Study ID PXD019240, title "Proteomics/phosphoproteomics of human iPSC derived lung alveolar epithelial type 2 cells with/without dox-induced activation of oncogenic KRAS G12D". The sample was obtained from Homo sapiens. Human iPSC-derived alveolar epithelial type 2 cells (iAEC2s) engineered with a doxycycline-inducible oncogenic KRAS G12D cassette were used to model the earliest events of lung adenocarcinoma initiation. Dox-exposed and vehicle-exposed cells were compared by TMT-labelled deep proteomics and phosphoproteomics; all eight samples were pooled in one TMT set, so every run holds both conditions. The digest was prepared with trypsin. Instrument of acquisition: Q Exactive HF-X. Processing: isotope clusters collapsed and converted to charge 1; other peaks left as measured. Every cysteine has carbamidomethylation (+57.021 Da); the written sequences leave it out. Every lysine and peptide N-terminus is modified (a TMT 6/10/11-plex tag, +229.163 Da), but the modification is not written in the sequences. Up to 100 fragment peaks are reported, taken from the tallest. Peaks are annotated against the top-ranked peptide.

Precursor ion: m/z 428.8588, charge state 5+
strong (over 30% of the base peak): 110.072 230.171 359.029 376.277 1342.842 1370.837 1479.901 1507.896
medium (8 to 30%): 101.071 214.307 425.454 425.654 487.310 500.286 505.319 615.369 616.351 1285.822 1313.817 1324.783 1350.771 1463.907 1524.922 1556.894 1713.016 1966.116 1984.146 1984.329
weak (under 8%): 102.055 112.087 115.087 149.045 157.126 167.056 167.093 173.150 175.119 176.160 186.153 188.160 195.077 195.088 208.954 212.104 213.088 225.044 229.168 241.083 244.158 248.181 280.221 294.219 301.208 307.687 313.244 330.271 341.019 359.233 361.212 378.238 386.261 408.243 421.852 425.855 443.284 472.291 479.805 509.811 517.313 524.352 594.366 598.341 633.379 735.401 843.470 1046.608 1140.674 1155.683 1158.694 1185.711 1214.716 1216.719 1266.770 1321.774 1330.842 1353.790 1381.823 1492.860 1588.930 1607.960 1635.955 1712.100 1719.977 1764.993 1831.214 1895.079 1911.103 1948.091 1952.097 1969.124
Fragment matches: 101.071 immonium Q | 102.055 immonium E | 110.072 immonium H | 112.087 immonium R-17 | 230.171 cleaved tag | 244.158 y2-18^2 | 307.687 b3^2 | 361.212 b1 | 376.277 y1 | 425.454 parent-17^5 | 425.654 parent-17^5 isotope | 425.855 parent-17^5 2nd isotope | 487.310 y2-18 | 500.286 b2-17 | 505.319 y2 | 517.313 b2 | 615.369 y3-18 | 616.351 y3-17 | 633.379 y3 | 843.470 b5 | 1285.822 a7 | 1313.817 b7 | 1342.842 a8 | 1370.837 b8 | 1381.823 y8-17 | 1479.901 a9 | 1507.896 b9 | 1607.960 a10 | 1635.955 b10 | 1764.993 b11
Peptide: MRPQTLKGHQEK
Reliability: 0.99
Molecular formula: C85[13C]12H165N24[15N]3O24S
Precursor mass error: +1.0 ppm
Intensity explained: 64%
Backbone bonds with an ion: 9 of 11
Protein match: Epidermal growth factor receptor kinase substrate 8-like protein 2 (EPS8L2, Q9H6S3)
Residues: 180-191
Species: Homo sapiens
Measured neutral mass: 2139.258 Da
Residues whose order the peaks leave open: Q4-T5, L6-K7